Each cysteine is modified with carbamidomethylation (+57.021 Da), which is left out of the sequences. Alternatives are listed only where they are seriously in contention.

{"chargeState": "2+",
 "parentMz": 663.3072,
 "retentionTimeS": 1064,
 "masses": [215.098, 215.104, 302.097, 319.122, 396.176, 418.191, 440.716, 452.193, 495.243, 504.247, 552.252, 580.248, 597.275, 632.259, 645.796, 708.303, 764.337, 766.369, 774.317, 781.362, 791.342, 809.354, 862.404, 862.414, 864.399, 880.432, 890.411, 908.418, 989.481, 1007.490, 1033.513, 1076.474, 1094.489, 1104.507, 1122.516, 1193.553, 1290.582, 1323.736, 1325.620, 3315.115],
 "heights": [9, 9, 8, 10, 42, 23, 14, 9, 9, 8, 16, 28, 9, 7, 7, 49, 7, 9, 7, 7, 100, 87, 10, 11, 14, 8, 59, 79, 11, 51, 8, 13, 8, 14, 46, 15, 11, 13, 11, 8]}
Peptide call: GAAHDGAQTVVDAN, near certain, 99%
Modified residues: none; Formula: C53H84N18O22; Monoisotopic mass: 1324.6008 Da; Precursor error: -0.7 ppm; Share of listed intensity explained: 80%; Backbone bonds with an ion: 8 of 13; Species: Caulobacter vibrioides; Cleavage: one end was not made by the enzyme
Marked peaks: 791.342 -> b9-H2O; 809.354 -> b9; 908.418 -> b10; 890.411 -> b10-H2O; 1007.490 -> b11; 708.303 -> b8; 1122.516 -> b12; 396.176 -> b9-H2O++; 580.248 -> b7; 418.191 -> y4; 552.252 -> a7; 1193.553 -> b13; 1104.507 -> b12-H2O; 989.481 -> b11-H2O; 319.122 -> y3; 215.104 -> int VD; 597.275 -> b13++; 495.243 -> b11-H2O++; 452.193 -> b5; 504.247 -> b11++; 302.097 -> y3-NH3; 781.362 -> a9

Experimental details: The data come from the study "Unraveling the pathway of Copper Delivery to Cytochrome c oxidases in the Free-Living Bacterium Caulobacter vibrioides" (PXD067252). Taxon: Caulobacter vibrioides NA1000. Conditions of this sample: strain: NA1000; material: whole cells. enzyme=trypsin. Recorded on timsTOF Pro.